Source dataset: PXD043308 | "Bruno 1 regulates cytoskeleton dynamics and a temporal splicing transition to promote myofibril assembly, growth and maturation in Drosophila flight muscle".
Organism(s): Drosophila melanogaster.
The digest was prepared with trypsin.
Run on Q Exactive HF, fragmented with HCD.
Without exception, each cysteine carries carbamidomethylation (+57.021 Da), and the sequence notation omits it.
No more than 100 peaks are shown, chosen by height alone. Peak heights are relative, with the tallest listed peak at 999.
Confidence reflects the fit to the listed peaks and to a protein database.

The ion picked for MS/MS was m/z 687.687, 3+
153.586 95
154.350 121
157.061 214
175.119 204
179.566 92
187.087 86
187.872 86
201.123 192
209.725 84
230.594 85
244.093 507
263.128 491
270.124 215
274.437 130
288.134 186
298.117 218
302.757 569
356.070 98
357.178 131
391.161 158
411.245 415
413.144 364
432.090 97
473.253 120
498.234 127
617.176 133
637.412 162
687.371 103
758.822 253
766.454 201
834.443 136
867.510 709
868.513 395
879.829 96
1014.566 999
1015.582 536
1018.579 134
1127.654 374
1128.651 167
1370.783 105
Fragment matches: [(175.119, "y1 +R"), (411.245, "y3 +HV"), (637.412, "y5 +LI"), (766.454, "y6 +E"), (867.510, "y7 +T"), (1014.566, "y8 +F"), (1127.654, "y9 +L"), (298.117, "b2-H2O"), (413.144, "b3-H2O"), (288.134, "a2"), (244.093, "NE internal"), (357.178, "NEL internal"), (391.161, "FNE internal"), (868.513, "y7 M+1"), (1128.651, "y9 M+1")]
ID: EWDLFNELFTELIHVR - 90%
Calculated mass: 2060.0367 Da
Intensity explained: 54%
Bond coverage: 7 of 15
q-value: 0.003
Protein's organism: Drosophila melanogaster
Precursor neutral mass: 2060.039 Da
Residues the ladder does not order: E1-E7, H14-V15